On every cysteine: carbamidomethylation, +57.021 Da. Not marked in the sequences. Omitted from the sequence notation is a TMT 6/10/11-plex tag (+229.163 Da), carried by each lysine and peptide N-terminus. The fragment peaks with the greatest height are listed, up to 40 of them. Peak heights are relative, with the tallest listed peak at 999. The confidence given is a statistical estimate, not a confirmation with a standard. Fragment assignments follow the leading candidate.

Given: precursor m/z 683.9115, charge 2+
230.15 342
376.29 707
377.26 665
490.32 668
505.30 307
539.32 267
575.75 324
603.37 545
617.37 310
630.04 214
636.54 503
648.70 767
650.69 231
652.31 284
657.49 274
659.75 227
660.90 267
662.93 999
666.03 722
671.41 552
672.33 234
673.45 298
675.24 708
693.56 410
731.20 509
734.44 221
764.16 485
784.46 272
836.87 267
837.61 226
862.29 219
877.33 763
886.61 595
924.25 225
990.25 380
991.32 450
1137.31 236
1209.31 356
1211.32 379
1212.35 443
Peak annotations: 376.29: y1, 505.30: y2, 636.54: y3, 764.16: y4, 877.33: y5, 990.25: y6, 490.32: b2, 603.37: b3, 862.29: b5, 675.24: prec-H2O²⁺
Candidates, best first:
1. FIIQMEK: 0.99
Mods: only the fixed ones
Formula: C58[13C]8H109N11[15N]2O15S
Calculated monoisotopic mass: 1365.8096 Da
Error: -0.8 ppm
Cleavages seen: 6 of 6
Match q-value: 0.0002
Protein: Kinesin-like protein KIF16B (KIF16B, Q96L93)
Taxon: Homo sapiens
Precursor neutral mass: 1365.808 Da
Residues whose order the peaks leave open: none

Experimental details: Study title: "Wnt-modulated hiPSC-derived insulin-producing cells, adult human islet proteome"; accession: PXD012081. Material from Homo sapiens was analysed. Experimental condition: run type: fraction series; material: hiPSC-derived pancreatic endocrine cells and adult pancreatic islets (mixed in TMT pool); extract: basic pH reversed-phase peptide fraction. Proteins were digested with trypsin. Instrument and fragmentation method: Orbitrap Fusion, CID. The fragment scans are low resolution (about ±0.5 m/z).